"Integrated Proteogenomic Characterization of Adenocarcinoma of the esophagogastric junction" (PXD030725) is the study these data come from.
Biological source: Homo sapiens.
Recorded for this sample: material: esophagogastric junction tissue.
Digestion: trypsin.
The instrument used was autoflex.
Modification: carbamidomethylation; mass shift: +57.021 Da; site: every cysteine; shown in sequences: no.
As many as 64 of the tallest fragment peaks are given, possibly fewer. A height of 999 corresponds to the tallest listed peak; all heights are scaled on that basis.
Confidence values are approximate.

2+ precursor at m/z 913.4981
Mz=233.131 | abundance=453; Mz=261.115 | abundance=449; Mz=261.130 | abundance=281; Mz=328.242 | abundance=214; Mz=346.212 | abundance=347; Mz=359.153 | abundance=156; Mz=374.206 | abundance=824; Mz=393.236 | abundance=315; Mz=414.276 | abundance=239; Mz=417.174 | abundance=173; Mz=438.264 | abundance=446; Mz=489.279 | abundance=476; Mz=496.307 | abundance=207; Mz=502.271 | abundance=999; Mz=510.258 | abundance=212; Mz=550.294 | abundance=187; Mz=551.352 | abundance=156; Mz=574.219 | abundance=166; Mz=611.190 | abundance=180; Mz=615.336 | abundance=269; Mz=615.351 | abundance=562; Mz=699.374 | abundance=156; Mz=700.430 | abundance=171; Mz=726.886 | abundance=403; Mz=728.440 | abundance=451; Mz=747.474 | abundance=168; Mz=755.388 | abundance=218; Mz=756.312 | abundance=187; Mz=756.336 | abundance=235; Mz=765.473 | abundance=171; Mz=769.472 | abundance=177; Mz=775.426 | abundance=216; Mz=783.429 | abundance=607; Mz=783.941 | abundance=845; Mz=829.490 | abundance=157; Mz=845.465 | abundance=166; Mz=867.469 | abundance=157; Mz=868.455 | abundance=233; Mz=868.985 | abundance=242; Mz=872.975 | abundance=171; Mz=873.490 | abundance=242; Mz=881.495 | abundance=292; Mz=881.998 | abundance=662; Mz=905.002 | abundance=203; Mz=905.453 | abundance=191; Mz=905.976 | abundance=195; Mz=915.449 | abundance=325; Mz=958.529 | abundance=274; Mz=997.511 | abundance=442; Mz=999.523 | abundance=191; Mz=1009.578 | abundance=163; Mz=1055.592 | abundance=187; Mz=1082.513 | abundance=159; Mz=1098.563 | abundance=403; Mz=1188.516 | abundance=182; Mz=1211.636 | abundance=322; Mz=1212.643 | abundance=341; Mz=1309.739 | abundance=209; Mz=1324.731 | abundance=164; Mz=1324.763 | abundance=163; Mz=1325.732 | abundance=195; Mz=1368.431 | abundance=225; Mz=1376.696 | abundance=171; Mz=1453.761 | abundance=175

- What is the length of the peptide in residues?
  16 amino acid residues.

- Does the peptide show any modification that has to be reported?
  Yes, list oxidation on M1.

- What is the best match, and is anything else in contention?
  M[Oxidation]LIQILTELEHSGIGR
ID confidence: 0.99

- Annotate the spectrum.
  b_4 = 502.271 | b_3 = 374.206 | y_14 2+ = 783.429 | b_5 = 615.351 | y_5 = 489.279 | a_2 = 233.131 | b_6 = 728.440 | y_9 = 997.511 | y_13 2+ = 726.886 | y_10 = 1098.563 | a_3 = 346.212 | y_11 iso1 = 1212.643 | y_11 = 1211.636 | parent-CH4SO 2+ = 881.495 | b_2 = 261.130 | b_8 = 958.529 | y_8 = 868.455 | y_7 = 755.388 | y_12 iso1 = 1325.732 | y_12 = 1324.731 | b_7 = 829.490 | b_5-CH4SO = 551.352

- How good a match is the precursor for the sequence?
  m/z (calc) = 913.4957; error = +2.7 ppm.

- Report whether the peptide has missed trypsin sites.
  Count: 0.

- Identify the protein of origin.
  Serine/threonine-protein kinase mTOR (MTOR, P42345), residues 733 to 748.